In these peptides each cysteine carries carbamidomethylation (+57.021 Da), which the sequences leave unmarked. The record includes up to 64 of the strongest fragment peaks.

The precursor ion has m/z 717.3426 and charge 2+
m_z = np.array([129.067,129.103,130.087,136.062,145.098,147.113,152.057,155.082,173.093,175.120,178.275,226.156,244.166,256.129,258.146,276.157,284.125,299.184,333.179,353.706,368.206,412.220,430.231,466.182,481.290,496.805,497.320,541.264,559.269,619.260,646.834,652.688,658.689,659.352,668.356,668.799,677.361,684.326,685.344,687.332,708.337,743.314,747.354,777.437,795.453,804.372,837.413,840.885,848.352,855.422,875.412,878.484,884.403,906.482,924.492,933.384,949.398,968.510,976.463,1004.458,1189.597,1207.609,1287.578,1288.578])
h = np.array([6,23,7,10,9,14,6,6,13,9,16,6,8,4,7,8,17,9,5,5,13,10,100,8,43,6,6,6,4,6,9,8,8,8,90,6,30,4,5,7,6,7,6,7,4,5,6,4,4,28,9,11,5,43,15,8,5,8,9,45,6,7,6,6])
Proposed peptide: AARS[Phospho]IPAGAEPGEK [99%]
Modifications: phosphorylation on S4
Molecular formula: C57H97N18O23P
Precursor error: -0.4 ppm
Explained intensity: 70%
Neutral mass: 1432.671 Da
Residues the ladder does not order: A1-R3, P6-A7
Annotation: {"129.067": "AG internal", "129.103": "y(1)-H2O", "130.087": "y(1)-NH3", "147.113": "y(1)", "155.082": "PG internal", "258.146": "y(2)-H2O", "276.157": "y(2)", "284.125": "EPG internal", "299.184": "b(3)", "333.179": "y(3)", "353.706": "b(8)-H3PO4 2+", "368.206": "b(4)-H3PO4", "412.220": "y(4)-H2O", "430.231": "y(4)", "466.182": "b(4)", "481.290": "b(5)-H3PO4", "541.264": "y(5)-H2O", "559.269": "y(5)", "668.356": "parent-H3PO4 2+", "687.332": "y(7)", "708.337": "parent-H2O 2+", "747.354": "b(7)", "777.437": "b(9)-H3PO4", "804.372": "b(8)", "837.413": "y(9)-H2O", "855.422": "y(9)", "875.412": "b(9)", "906.482": "b(10)-H3PO4", "968.510": "y(10)", "976.463": "a(10)", "1004.458": "b(10)", "1189.597": "b(13)-H3PO4", "1287.578": "b(13)", "1288.578": "b(13) isotope"}

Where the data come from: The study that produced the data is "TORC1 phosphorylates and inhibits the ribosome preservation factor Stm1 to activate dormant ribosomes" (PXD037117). Organisms in this study: Saccharomyces cerevisiae and Homo sapiens. Experimental condition: extract: phosphopeptides (Fe(III)-IMAC enrichment). Acquisition instrument: Orbitrap Fusion Lumos.